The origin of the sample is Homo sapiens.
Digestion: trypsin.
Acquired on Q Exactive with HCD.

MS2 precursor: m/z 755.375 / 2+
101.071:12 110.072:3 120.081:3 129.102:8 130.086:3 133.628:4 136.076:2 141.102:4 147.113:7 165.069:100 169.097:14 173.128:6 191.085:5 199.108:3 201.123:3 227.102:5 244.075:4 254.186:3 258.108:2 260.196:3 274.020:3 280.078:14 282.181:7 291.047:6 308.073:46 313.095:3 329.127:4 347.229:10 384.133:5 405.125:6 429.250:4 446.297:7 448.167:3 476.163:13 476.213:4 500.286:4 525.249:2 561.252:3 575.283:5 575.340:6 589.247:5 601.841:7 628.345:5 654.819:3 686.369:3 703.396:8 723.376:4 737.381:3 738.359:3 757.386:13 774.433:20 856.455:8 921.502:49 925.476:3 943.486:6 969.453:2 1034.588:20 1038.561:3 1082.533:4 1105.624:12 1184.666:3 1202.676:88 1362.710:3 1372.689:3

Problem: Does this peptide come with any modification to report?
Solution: Yes, the peptide bears oxidation on M1 and carbamidomethylation on C2.

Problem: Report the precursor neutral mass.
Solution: 1508.735 Da, obtained as 2 × (m/z − 1.00728).

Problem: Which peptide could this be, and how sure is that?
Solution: M[Oxidation]C[Carbamidomethyl]PAIFAQEVSLK, confident, 99%

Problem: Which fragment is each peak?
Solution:
1202.676	y11
921.502	y8
308.073	b2
774.433	y7
1034.588	y9
169.097	int PA
280.078	a2
476.163	b4
101.071	Imm-Q
1105.624	y10
347.229	y3
703.396	y6
129.102	y1-H2O
446.297	y4
601.841	y11^2+
282.181	int PAI
147.113	y1
173.128	int SL-CO
575.340	y5
405.125	b3
589.247	b5
628.345	int PAIFAQ
723.376	prec-CH4SO^2+
244.075	b2-CH4SO
141.102	int PA-CO
329.127	int C[Carbamidomethyl]PA
429.250	int PAIF
500.286	int PAIFA
476.213	int FAQE
561.252	a5
686.369	y6-NH3
1362.710	y12
120.081	Imm-F
1184.666	y11-H2O
130.086	y1-NH3
448.167	a4
201.123	int SL
260.196	y2
258.108	int QE
525.249	b5-CH4SO